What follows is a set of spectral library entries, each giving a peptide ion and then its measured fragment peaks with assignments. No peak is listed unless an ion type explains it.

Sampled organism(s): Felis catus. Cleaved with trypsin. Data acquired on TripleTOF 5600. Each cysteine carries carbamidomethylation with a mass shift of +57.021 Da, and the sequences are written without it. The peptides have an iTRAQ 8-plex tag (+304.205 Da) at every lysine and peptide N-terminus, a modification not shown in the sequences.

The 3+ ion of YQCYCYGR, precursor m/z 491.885
133.042	16	imm(C(cam))
136.076	100	imm(Y)
395.202	18	y_3
468.268	49	b_1
555.229	44	y_4
596.332	16	b_2
718.295	37	y_5
756.359	33	b_3
How sure: 0.99

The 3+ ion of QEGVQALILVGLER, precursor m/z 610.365
175.117	25	y_1
287.134	15	y_2-NH3
433.267	63	b_1
474.267	44	y_4
562.321	18	b_2
573.333	48	y_5
619.328	100	b_3
686.428	41	y_6
690.409	16	y_13-NH3^2
718.404	39	b_4
799.493	37	y_7
846.471	29	b_5
912.583	14	y_8
917.498	40	b_6
983.622	25	y_9
1030.586	25	b_7
1111.686	14	y_10
How sure: 0.99

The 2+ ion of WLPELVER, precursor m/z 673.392
175.117	32	y_1
227.101	19	PE internal
287.133	5	y_2-NH3
305.211	9	tag ion
340.187	24	LPE internal
439.254	11	PELV internal
463.296	15	a_1
491.289	36	b_1
516.313	22	y_4
576.379	7	a_2
604.374	30	b_2
725.390	10	y_6-NH3
742.412	100	y_6
830.482	9	b_4
855.498	69	y_7
943.548	7	b_5
1345.780	96	p
How sure: 0.99

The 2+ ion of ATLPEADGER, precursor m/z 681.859
175.117	20	y_1
361.183	35	y_3
376.251	24	b_1
459.293	8	b_2-H2O
477.297	8	b_2
547.248	17	y_5
590.376	14	b_3
773.357	19	y_7
987.483	26	y_9
1002.543	23	b_7
1362.716	100	p
How sure: 0.99

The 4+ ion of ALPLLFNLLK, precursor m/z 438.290
305.212	14	tag ion
324.227	12	LPL internal
348.255	7	a_1
376.239	100	b_1
451.314	48	y_1
461.334	10	a_2
471.296	16	PLLF internal
489.326	67	b_2
564.402	24	y_2
586.387	8	b_3
671.473	5	a_4
677.486	5	y_3
699.464	42	b_4
791.520	4	y_4
812.542	24	b_5
How sure: 0.99

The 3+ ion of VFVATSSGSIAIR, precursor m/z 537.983
157.131	6	IA-CO internal
158.091	12	y_1-NH3
175.117	27	y_1
185.126	5	IA internal
305.210	17	tag ion
359.239	11	y_3
376.290	8	a_1
404.277	100	b_1
523.345	18	a_2
551.345	72	b_2
559.355	10	y_5
616.379	26	y_6
650.428	32	b_3
703.412	28	y_7
721.441	6	b_4
790.443	27	y_8
891.478	9	y_9
891.526	9	b_6-H2O
944.507	6	y_10-H2O
962.518	7	y_10
How sure: 0.99